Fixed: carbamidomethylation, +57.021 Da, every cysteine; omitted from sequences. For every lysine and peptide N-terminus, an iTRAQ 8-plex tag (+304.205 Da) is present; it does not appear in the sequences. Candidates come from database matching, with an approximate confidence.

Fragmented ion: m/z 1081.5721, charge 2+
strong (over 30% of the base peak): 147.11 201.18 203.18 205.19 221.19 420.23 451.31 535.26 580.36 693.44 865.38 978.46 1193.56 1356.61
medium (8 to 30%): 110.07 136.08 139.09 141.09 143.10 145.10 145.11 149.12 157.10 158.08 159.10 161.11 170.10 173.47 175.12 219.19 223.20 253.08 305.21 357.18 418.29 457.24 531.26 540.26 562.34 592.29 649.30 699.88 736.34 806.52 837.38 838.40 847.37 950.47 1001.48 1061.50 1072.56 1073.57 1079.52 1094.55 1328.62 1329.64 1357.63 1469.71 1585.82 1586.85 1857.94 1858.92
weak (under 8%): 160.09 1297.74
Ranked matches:
- DDGGSEITNYILEK: 50%
- DDGGSEITNYIIEK: 50%
I/L variants: identical fragment masses.
Precursor neutral mass: 2161.130 Da
Fragment assignments, assuming the first:
| m/z | ion |
|---|---|
| 451.31 | y1 |
| 580.36 | y2 |
| 693.44 | y3 |
| 806.52 | y4 |
| 1297.74 | y8 |
| 420.23 | b1 |
| 535.26 | b2 |
| 592.29 | b3 |
| 649.30 | b4 |
| 736.34 | b5 |
| 865.38 | b6 |
| 978.46 | b7 |
| 1079.52 | b8 |
| 1193.56 | b9 |
| 1356.61 | b10 |
| 1469.71 | b11 |
| 562.34 | y2-H2O |
| 847.37 | b6-H2O |
| 1061.50 | b8-H2O |
| 837.38 | a6 |
| 950.47 | a7 |
| 1328.62 | a10 |
| 1072.56 | precursor-H2O^2 |
| 136.08 | imm. Y |
| 305.21 | cleaved tag |

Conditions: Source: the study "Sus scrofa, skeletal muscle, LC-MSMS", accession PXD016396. Taxonomy: Sus scrofa domesticus. Conditions of this sample: run type: fraction series; strain: Duroc x Landrace x Large White crossbred; material: longissimus dorsi skeletal muscle; multiplexed diets: control (1.31% lysine), lysine deficiency (0.83% lysine), lysine rescue, pooled reference; fraction: 8. The digestion used trypsin. MS instrument: Orbitrap Fusion | fragmentation: HCD.